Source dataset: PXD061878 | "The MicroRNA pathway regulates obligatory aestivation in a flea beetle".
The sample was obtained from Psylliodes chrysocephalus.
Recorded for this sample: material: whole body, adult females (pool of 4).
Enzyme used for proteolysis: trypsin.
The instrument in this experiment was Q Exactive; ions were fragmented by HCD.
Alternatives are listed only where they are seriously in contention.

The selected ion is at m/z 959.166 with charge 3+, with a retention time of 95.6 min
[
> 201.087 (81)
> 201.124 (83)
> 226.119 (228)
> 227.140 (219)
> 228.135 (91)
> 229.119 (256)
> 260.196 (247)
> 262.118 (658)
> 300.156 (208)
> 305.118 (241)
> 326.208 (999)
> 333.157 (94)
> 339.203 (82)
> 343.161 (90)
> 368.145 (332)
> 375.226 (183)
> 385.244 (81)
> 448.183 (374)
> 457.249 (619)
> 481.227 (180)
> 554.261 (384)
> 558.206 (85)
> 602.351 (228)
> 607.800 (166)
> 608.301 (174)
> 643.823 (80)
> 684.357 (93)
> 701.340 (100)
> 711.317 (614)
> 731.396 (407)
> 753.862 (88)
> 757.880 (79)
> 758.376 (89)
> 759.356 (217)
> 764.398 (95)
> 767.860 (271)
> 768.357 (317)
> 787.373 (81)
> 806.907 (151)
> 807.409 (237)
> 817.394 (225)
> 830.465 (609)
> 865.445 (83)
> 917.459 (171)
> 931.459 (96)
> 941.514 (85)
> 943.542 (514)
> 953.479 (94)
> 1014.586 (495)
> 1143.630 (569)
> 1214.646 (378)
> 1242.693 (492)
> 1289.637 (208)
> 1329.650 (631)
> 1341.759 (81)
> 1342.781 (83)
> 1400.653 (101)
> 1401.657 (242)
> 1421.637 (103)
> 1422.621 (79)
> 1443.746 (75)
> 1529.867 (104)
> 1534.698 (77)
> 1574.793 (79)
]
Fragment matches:
m/z 260.196: y(2)
m/z 375.226: y(3)
m/z 602.351: y(5)
m/z 731.396: y(6)
m/z 830.465: y(7)
m/z 943.542: y(8)
m/z 1014.586: y(9)
m/z 1143.630: y(10)
m/z 1242.693: y(11)
m/z 1341.759: y(12)
m/z 1214.646: y(22)^2
m/z 262.118: b(2)
m/z 333.157: b(3)
m/z 448.183: b(4)
m/z 1421.637: b(13)
m/z 1534.698: b(14)
m/z 768.357: b(7)-18
m/z 953.479: precursor-17^3
m/z 300.156: ADL internal
m/z 339.203: PLQ internal
m/z 343.161: VEN internal
Best match: FNADPLQNLAEADLVVEAIVENIDIK and a sodium ion in place of a proton (+21.982 Da), position not fixed by the fragments (90%)
Protein match: 3-hydroxyacyl-CoA dehydrogenase (PSYICH_LOCUS1880, A0A9P0CG67); Protein positions: 96-121; Taxon: Psylliodes chrysocephalus; Precursor neutral mass: 2874.476 Da